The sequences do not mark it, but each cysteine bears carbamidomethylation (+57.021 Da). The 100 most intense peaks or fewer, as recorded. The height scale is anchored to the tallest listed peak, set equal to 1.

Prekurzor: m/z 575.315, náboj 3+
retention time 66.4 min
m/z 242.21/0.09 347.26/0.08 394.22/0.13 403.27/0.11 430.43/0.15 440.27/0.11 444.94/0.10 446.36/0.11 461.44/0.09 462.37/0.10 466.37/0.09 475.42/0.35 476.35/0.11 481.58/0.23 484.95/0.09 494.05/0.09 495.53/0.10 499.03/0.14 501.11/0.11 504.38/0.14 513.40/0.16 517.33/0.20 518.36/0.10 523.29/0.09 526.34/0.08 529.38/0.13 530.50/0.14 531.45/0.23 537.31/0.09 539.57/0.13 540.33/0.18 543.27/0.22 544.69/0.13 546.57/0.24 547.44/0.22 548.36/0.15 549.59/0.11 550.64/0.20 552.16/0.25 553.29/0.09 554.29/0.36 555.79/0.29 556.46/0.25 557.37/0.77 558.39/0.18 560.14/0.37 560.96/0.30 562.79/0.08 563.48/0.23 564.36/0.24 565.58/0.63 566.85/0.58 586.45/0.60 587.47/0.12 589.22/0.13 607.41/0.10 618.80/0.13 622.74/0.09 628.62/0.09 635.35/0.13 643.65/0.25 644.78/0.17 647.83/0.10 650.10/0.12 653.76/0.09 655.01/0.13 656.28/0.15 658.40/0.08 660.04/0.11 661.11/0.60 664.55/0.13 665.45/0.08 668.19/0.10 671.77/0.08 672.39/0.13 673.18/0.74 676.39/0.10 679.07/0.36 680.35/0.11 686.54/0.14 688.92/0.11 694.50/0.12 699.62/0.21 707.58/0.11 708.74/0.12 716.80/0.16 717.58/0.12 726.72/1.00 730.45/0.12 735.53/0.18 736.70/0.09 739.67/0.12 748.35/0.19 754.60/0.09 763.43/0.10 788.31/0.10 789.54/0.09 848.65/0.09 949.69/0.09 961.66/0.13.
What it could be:
- TKYSSPVDM[+15.9949]LGVVLAK	0.99
Monoisotopic mass: 1722.9226 Da; Intensity explained: 11%; Bonds covered: 5 of 15; Taxon: Mus musculus; Precursor neutral mass: 1722.923 Da
Peak assignments: y6 at 586.45, y9 2+ at 481.58, y7 at 699.62, b9 2+ at 513.40, y4 at 430.43, y5 at 529.38, y9 at 961.66, y6 13C at 587.47, b7 at 763.43, b12 2+ at 647.83

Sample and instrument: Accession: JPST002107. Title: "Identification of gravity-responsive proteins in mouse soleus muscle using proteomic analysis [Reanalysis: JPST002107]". The sample derives from Mus musculus. Sample conditions: strain: C57BL/6J; material: soleus muscle; treatment: hypergravity. Protein cleavage by trypsin. The instrument was LTQ Orbitrap Elite. Fragment m/z values are accurate only to about 0.5.